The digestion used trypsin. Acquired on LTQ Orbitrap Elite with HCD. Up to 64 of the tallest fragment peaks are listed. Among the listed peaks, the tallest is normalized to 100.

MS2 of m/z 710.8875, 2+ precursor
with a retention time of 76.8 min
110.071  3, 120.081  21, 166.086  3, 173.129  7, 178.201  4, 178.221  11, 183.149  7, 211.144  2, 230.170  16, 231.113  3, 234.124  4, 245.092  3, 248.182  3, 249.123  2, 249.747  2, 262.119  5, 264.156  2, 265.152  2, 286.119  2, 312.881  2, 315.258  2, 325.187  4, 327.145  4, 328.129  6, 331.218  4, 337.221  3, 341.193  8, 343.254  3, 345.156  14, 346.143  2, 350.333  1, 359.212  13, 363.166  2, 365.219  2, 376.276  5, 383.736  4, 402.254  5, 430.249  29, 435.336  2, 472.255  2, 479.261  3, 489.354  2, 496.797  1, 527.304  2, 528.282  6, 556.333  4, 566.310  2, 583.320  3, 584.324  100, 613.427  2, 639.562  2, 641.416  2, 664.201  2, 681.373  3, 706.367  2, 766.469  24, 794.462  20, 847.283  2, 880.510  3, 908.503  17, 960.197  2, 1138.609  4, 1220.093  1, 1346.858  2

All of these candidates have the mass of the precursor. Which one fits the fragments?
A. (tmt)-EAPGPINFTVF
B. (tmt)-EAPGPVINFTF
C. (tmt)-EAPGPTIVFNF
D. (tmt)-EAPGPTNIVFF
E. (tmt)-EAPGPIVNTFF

(tmt)-EAPGPINFTVF (A).

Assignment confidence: 99%
Marked peaks: Imm-F 120.081; y1 166.086; internal PI-CO 183.149; internal PI 211.144; cleaved tag 230.170; internal FT-H2O 231.113; internal NF-CO 234.124; internal FT 249.123; internal NF 262.119; y2 265.152; internal PIN 325.187; a1 331.218; internal NFT-H2O 345.156; b1 359.212; internal NFT 363.166; internal PGPI 365.219; a2 402.254; b2 430.249; internal PINF 472.255; internal PGPIN 479.261; b3 527.304; b4-H2O 566.310; b4 584.324; b5 681.373; a6 766.469; b6 794.462; a7 880.510; b7 908.503; b9-H2O 1138.609